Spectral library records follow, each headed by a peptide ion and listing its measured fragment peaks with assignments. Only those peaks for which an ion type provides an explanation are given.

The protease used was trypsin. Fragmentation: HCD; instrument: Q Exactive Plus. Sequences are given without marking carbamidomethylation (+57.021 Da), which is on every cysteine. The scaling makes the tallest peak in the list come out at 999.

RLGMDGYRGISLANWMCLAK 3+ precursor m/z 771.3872
159.090 481 imm(W)
171.111 54 int. LG
200.138 102 y2-H2O
201.122 104 y2-NH3
218.148 398 y2
246.125 77 int. CL-CO
274.120 74 int. CL
331.231 158 y3
345.156 67 int. CLA
475.229 76 b8++
491.261 212 y4
556.245 64 b5-NH3
573.277 555 b5
603.797 45 b11++
622.300 79 y5
660.343 120 b12++
695.861 205 b13++
744.371 103 b14-NH3++
752.882 999 b14++
765.382 53 prec-H2O+++
765.708 167 prec-NH3+++
808.376 61 y6
837.408 76 b15-NH3++
845.921 610 b15++
870.432 222 y15++
902.934 59 b16-NH3++
903.433 83 b16-NH3++ isotope
911.442 598 b16++
922.427 62 y7
982.947 74 b17-NH3++
989.455 70 b9-NH3
991.455 503 b17++
1048.001 212 b18++
1069.520 185 y19-H2O++
1083.515 251 b19++
1193.574 50 y10
Est. probability: 99%

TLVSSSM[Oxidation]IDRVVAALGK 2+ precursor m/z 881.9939
129.102 707 y1-H2O
130.086 252 y1-NH3
143.117 115 int. VA-CO
147.112 354 y1
157.133 99 int. AL-CO
171.111 110 int. VA
185.128 130 int. AL
186.123 185 y2-H2O
187.107 158 y2-NH3
187.143 546 a2
204.133 737 y2
215.138 750 b2
242.148 103 int. VAA
314.206 192 b3
317.216 363 y3
388.254 251 y4
459.290 230 y5
553.777 105 b10++
603.313 137 b11++
693.391 101 y14-CH4SO++
725.386 121 y14++
742.920 123 y15-CH4SO++
774.916 115 y15++
775.418 128 y15++ isotope
813.531 150 y8
849.986 999 prec-CH4SO++
872.983 84 prec-H2O++
873.488 108 prec-H2O++ isotope
1205.603 113 b11
1240.682 95 b12-CH4SO
1298.734 93 y13-CH4SO
1304.682 128 b12
1311.725 87 b13-CH4SO
1375.712 112 b13
1382.764 148 b14-CH4SO
1385.769 194 y14-CH4SO
1446.756 208 b14
1449.770 163 y14
1495.842 167 b15-CH4SO
1559.832 144 b15
Est. probability: 99%

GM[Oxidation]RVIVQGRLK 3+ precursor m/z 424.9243
101.071 273 imm(Q)
104.053 60 imm(M)
112.087 94 imm(R-NH3)
129.102 999 y1-H2O
130.086 469 y1-NH3
147.113 520 y1
260.196 58 y2
292.680 81 y5-NH3++
361.165 67 b3
396.236 72 b4-CH4SO
460.234 182 b4
473.317 191 y4
509.321 109 b5-CH4SO
545.322 68 a5
573.318 216 b5
584.351 164 y5-NH3
601.382 375 y5
608.384 63 b6-CH4SO
672.382 80 b6
700.451 164 y6
Est. probability: 99%

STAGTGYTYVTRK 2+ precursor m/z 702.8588
129.103 270 y1-H2O
130.087 108 y1-NH3
136.076 170 imm(Y)
147.113 212 y1
161.092 410 a2
171.076 616 b2-H2O
173.092 99 int. TA
173.129 112 int. VT-CO
189.087 520 b2
201.124 191 int. VT
230.114 141 int. TAG
242.113 434 b3-H2O
299.137 89 b4-H2O
317.146 147 b4
404.263 290 y3
494.267 131 y8++
503.334 201 y4
544.792 100 y9++
564.297 145 y10-H2O++
573.304 142 y10++
599.813 178 y11-H2O++
608.817 258 y11++
659.340 78 y12++
666.396 358 y5
693.852 231 prec-H2O++
767.439 784 y6
930.506 314 y7
987.525 999 y8
1088.560 396 y9
1128.566 101 y10-NH3
1145.590 745 y10
1198.618 82 y11-H2O
1216.634 493 y11
Est. probability: 99%

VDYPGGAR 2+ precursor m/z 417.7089
70.066 425 imm(P)
72.081 714 imm(V)
88.040 95 imm(D)
112.087 91 imm(R-NH3)
136.076 999 imm(Y)
157.109 42 y1-H2O
158.092 48 y1-NH3
175.119 237 y1
187.107 127 a2
215.103 176 b2
229.130 276 y5++
360.198 149 y4
440.224 43 y5-NH3
457.251 594 y5
620.313 162 y6
735.337 60 y7
Est. probability: 98%

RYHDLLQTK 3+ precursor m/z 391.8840
84.045 206 imm(Q-NH3)
84.081 732 imm(K-NH3)
86.097 999 imm(L/I)
88.040 64 imm(D)
101.071 180 imm(Q)
110.071 503 imm(H)
112.087 115 imm(R-NH3)
129.102 667 y1-H2O
130.086 334 y1-NH3
136.076 329 imm(Y)
147.113 434 y1
229.118 207 b3++
230.113 42 int. QT
230.150 45 y2-H2O
242.149 50 int. LQ
248.160 164 y2
286.632 470 b4++
292.177 65 a2
320.171 170 b2
343.171 137 b5++
358.210 78 y3-H2O
359.189 88 y3-NH3
457.230 80 b3
489.303 97 y4
572.256 256 b4
602.387 45 y5
685.339 164 b5
798.424 96 b6
Est. probability: 99%